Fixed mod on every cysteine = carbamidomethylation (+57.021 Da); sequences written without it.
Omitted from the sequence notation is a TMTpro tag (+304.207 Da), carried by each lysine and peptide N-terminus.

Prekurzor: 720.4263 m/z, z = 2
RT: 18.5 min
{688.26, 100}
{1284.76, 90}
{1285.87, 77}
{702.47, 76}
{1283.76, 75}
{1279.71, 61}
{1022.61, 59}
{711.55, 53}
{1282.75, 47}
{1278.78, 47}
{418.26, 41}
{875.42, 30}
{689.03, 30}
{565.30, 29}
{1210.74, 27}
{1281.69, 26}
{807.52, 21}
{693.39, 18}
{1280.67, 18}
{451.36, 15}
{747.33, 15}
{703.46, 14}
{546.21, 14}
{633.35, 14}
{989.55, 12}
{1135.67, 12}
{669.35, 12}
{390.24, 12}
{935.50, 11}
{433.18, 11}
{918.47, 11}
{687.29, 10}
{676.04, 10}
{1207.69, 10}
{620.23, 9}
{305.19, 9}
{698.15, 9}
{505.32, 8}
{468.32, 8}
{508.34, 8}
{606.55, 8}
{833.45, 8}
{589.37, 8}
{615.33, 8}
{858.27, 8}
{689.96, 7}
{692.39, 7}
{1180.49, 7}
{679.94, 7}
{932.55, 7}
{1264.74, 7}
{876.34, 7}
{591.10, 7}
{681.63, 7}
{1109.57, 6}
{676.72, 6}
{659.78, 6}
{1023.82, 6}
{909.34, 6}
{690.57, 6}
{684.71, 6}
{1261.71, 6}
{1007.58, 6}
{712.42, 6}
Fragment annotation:
ion	m/z
y1+ +K	451.36
y2+ +G	508.34
y3+ +G	565.30
y4+ +Q	693.39
y5+ +N	807.52
y6+ +Q	935.50
y6++	468.32
y7+ +S	1022.61
b1+ +L	418.26
b2+ +S	505.32
b3+ +Q	633.35
b4+ +N	747.33
b5+ +Q	875.42
b6+ +G	932.55
b7+ +G	989.55
y1-H2O+	433.18
y6-NH3+	918.47
b3-H2O+	615.33
a1+	390.24
prec-H2O++	711.55
b5+ isotope	876.34
Peptide matches:
* LSQNQGGK, confident
Mods: only the fixed ones
Cleavages seen: 7 of 7
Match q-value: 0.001
Observed mass: 1438.838 Da
Peptide ends: one end was not made by the enzyme
Order not shown by the fragments: none

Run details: Material from Mus musculus was analysed. Conditions of this sample: material: liver; mixed channels: liver from 8 mouse strains (129S1/SvImJ, A/J, C57BL/6J, CAST/EiJ, NOD/ShiLtJ, NZO/HlLtJ, PWK/PhJ, WSB/EiJ). Proteolysis was carried out with trypsin. The instrument in this experiment was Orbitrap Eclipse; ions were fragmented by CID. MS2 resolution: low (0.5 m/z tolerance).